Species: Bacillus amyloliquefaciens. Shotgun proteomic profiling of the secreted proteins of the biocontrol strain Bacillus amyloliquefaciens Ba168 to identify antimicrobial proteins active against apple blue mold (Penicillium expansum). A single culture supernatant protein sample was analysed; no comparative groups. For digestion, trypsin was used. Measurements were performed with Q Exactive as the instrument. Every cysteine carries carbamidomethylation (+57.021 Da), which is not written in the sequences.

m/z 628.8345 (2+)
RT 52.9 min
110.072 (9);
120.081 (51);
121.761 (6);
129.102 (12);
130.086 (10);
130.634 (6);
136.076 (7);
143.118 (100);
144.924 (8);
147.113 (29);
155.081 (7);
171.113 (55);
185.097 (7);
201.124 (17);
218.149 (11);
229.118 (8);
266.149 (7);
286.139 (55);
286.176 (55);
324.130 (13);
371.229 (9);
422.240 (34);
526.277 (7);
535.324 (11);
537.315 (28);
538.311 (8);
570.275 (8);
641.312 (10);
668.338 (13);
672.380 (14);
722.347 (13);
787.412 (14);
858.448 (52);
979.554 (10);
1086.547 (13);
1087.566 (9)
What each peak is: y1 +K = 147.113, y2 +A = 218.149, y4 +GF = 422.240, y5 +I = 535.324, y6 +H = 672.380, y7 +D = 787.412, y8 +A = 858.448, b2 +GL = 171.113, b3 +D = 286.139, b7 = 722.347, y1-H2O = 129.102, y1-NH3 = 130.086, y2-NH3 = 201.124, a2 = 143.118, int LD = 229.118, int ADH = 324.130, Imm-H = 110.072, Imm-F = 120.081
Peptide candidates:
* GLDIADHIGFAK [99%]
Mods: none
Molecular formula: C57H89N15O17
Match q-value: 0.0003
Protein match: NADPH dehydrogenase (namA, A0AAP3YCL0)
Neutral mass: 1255.654 Da
Stretches of unproven order: G1-L2, G9-F10